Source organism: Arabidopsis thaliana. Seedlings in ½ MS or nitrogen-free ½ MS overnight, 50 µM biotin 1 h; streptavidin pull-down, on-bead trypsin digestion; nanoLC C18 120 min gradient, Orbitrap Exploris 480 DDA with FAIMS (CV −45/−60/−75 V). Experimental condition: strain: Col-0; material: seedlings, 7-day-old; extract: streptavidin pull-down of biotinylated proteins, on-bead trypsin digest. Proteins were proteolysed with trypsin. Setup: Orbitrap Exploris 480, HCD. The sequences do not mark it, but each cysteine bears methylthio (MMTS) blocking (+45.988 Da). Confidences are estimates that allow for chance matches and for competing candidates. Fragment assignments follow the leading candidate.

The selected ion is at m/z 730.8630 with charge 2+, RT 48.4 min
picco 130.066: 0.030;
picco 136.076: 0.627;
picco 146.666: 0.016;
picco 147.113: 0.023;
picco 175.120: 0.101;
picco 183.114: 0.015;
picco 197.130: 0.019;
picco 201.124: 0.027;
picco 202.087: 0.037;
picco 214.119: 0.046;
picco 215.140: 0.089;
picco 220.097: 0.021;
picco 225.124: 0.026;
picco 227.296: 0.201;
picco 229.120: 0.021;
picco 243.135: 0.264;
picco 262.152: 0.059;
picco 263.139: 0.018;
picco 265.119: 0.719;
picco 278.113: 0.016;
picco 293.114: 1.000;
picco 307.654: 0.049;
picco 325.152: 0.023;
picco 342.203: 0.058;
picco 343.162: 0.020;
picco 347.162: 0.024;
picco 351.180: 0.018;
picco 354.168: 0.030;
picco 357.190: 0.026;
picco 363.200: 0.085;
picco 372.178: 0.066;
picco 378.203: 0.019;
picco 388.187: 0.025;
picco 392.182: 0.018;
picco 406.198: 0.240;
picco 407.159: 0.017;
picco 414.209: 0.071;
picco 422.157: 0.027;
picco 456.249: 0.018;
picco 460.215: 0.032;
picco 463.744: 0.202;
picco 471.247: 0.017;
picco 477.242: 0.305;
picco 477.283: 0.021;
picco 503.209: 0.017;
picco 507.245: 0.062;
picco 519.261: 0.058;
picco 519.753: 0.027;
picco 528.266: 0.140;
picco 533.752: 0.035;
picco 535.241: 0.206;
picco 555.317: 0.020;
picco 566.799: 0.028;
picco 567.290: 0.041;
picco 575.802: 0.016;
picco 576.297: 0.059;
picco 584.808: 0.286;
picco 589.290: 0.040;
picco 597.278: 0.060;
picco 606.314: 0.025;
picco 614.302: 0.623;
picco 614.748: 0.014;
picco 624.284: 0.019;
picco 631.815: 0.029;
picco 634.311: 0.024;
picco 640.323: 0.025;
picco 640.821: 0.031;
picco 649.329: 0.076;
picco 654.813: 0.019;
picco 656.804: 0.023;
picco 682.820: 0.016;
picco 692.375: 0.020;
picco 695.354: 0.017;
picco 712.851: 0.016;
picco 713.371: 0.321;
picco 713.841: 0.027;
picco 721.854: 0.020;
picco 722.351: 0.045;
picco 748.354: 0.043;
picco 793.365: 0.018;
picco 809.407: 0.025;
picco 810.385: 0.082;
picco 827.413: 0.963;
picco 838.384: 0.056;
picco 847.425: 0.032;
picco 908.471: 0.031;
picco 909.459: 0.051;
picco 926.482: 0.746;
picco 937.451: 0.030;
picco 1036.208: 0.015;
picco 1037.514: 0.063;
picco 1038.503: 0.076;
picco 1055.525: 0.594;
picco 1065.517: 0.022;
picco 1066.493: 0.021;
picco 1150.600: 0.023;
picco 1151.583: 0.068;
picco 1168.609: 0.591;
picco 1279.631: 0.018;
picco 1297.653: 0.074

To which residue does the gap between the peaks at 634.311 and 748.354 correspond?
Difference 114.043, in line with asparagine (N) (residue mass 114.043).

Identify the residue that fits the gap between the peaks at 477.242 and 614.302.
The match is histidine (H): gap 137.060, residue mass 137.059.

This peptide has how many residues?
Number of residues: 12.

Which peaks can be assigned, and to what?
y1 175.12
y2 262.15
y3 363.20
y4 477.24
y5 614.30
y6 713.37
y6^2 357.19
y7 827.41
y7^2 414.21
y8 926.48
y8^2 463.74
y9 1055.53
y9^2 528.27
y10 1168.61
y10^2 584.81
y11 1297.65
y11^2 649.33
b2 293.11
b3 406.20
b4 535.24
b5 634.31
b6 748.35
b7 847.43
y4-NH3 460.22
y5-NH3 597.28
y6-H2O 695.35
y7-H2O 809.41
y7-NH3 810.39
y8-H2O 908.47
y8-NH3 909.46
y9-H2O 1037.51
y9-NH3 1038.50
y9-H2O^2 519.26
y9-NH3^2 519.75
y10-H2O 1150.60
y10-NH3 1151.58
y10-H2O^2 575.80
y10-NH3^2 576.30
y11-H2O 1279.63
y11-H2O^2 640.32
y11-NH3^2 640.82
b3-H2O 388.19
a2 265.12
a3 378.20
a4 507.25
a5 606.31
p-H2O^2 721.85
p-NH3^2 722.35
internal-EV-CO 201.12
internal-VN 214.12
internal-EL-CO 215.14
internal-EL-H2O 225.12
internal-EV 229.12
internal-EL 243.14
internal-EVN-H2O 325.15
internal-LEV 342.20
internal-EVN 343.16
internal-NVH 351.18
internal-ELE-H2O 354.17
internal-ELE 372.18
internal-LEVN 456.25
internal-ELEV 471.25
immonium Y 136.08

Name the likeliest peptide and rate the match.
YELEVNVHNTSR (prob. 99%)

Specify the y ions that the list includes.
y1, y2, y3, y4, y5, y6, y7, y8, y9, y10 and y11.

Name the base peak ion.
m/z 293.114 = b2; the first 2 residues (YE), charge 1+.

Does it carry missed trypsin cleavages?
Zero.

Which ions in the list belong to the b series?
b2, b3, b4, b5, b6 and b7.